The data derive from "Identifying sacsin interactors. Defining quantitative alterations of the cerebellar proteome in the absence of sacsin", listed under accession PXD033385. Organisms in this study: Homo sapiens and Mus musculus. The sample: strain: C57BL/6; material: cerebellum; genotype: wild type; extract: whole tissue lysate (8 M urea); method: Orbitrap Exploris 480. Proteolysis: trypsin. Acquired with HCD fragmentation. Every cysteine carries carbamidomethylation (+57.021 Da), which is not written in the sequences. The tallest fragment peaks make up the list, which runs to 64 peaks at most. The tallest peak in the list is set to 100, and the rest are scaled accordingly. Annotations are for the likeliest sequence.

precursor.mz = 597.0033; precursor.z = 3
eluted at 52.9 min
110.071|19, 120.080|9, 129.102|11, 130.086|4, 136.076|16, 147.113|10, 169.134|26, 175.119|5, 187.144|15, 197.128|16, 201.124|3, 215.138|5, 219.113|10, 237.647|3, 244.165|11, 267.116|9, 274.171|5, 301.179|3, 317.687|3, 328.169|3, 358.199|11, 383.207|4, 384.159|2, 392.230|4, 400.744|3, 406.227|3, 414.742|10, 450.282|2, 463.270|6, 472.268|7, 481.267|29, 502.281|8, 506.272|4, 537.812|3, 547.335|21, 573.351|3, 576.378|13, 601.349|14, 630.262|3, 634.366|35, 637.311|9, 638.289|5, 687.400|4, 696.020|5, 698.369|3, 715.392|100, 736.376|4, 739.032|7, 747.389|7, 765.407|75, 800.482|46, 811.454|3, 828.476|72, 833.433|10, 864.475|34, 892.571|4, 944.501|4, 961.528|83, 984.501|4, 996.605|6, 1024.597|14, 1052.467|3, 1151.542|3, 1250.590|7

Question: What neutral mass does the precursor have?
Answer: Subtract 1.00728 from the m/z and multiply the result by 3: 1787.988 Da.

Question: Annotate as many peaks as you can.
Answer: {"y(1) +K": 147.113, "y(3) +FR": 450.282, "y(4) +P": 547.335, "y(4)^2": 274.171, "y(5) +S": 634.366, "y(5)^2": 317.687, "y(6) +M": 765.407, "y(6)^2": 383.207, "y(7) +V": 864.475, "y(8) +P": 961.528, "y(8)^2": 481.267, "y(9)^2 +L": 537.812, "b(4)": 502.281, "b(5) +V": 601.349, "b(5)^2": 301.179, "b(6) +N": 715.392, "b(6)^2": 358.199, "b(7) +L": 828.476, "b(7)^2": 414.742, "b(8)^2 +P": 463.270, "b(9) +V": 1024.597, "y(1)-H2O": 129.102, "y(1)-NH3": 130.086, "y(6)-H2O": 747.389, "y(8)-NH3": 944.501, "y(8)-H2O^2": 472.268, "b(6)-NH3": 698.369, "b(7)-NH3": 811.454, "b(7)-NH3^2": 406.227, "a(5)": 573.351, "a(6)": 687.400, "a(7)": 800.482, "a(9)": 996.605, "internal PV-CO": 169.134, "internal PV": 197.128, "internal PVM": 328.169, "imm F": 120.080}

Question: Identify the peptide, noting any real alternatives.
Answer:
1. IRTMVNLPVMSPFRK (confidence 0.98)

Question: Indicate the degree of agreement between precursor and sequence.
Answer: The calculated m/z equals 597.0040; accordingly, the error equals -1.2 ppm.